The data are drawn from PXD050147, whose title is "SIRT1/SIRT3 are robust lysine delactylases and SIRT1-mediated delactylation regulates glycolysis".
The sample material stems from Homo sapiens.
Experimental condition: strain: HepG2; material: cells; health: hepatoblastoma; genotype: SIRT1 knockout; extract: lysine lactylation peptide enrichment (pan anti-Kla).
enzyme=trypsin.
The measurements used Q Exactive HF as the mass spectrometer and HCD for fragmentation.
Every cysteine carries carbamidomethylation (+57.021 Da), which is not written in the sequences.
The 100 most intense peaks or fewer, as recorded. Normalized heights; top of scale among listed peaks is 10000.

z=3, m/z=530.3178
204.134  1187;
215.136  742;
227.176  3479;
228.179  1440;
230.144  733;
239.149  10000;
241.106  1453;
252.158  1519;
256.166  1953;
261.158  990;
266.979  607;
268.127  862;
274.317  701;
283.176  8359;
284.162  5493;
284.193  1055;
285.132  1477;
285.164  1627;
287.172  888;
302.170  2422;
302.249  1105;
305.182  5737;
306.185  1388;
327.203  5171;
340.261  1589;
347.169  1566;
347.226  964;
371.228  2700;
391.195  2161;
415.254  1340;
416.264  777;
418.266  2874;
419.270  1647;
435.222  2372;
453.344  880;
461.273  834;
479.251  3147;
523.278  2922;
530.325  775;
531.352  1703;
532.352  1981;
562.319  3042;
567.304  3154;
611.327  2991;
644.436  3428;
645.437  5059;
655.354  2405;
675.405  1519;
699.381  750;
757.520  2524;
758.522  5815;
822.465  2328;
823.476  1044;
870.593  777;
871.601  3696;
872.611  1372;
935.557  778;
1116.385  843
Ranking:
#1 AAILPTSIFLTNK[Lactyl]K: very weak
Neutral mass: 1587.932 Da
Peaks accounted for:
y2	347.226
y3	461.273
y4	562.319
y5	675.405
y6	822.465
y7	935.557
b3	256.166
y6 isotope	823.476